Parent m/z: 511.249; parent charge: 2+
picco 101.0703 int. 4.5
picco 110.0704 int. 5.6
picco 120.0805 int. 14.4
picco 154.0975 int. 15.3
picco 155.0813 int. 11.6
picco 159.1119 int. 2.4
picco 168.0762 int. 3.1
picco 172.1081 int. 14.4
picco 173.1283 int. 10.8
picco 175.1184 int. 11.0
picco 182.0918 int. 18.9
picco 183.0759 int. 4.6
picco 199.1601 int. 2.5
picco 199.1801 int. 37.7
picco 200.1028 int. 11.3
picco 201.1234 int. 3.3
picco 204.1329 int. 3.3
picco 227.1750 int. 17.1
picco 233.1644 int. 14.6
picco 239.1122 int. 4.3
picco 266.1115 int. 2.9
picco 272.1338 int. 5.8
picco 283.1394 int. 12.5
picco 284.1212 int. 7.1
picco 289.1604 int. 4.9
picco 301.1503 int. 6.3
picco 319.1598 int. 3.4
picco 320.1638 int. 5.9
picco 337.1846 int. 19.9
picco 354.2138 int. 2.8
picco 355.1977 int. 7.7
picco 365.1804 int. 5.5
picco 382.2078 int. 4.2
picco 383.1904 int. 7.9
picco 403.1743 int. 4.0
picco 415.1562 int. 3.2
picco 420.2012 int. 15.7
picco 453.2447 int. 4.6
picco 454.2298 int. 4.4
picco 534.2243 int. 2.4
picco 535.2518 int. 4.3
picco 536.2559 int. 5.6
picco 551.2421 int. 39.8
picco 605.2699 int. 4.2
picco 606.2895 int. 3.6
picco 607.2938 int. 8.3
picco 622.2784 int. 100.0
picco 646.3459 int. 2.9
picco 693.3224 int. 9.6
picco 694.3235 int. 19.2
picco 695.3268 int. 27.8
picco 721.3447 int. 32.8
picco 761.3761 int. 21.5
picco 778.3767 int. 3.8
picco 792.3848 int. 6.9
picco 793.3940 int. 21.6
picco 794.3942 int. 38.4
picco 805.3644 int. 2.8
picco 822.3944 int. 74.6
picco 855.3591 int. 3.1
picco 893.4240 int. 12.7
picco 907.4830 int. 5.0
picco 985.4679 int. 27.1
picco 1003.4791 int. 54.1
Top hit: QATVAMMNR
Conf.: 0.99
Molecular formula: C40H72N14O13S2; Monoisotopic mass: 1020.4845 Da; Cleavages seen: 8 of 8; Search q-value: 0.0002; Precursor neutral mass: 1020.483 Da
Peak assignments: y5 (622.2784), y7 (822.3944), y4 (551.2421), y6 (721.3447), b2-H2O (182.0918), y3 (420.2012), a2 (172.1081), y8 (893.4240), b3-H2O (283.1394), b2 (200.1028), y1 (175.1184), internal TV-CO (173.1283), b4-NH3 (383.1904), b3-NH3 (284.1212), b3 (301.1503), y2-NH3 (272.1338), y2 (289.1604), b2-NH3 (183.0759), b5-H2O (453.2447), a1 (101.0703), b5-NH3 (454.2298), b4-H2O (382.2078), y3-NH3 (403.1743), internal TV (201.1234), y7-NH3 (805.3644)

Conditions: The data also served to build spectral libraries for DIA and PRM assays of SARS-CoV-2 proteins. Peptides were produced with trypsin as the protease. The spectra were recorded on Orbitrap Fusion Lumos.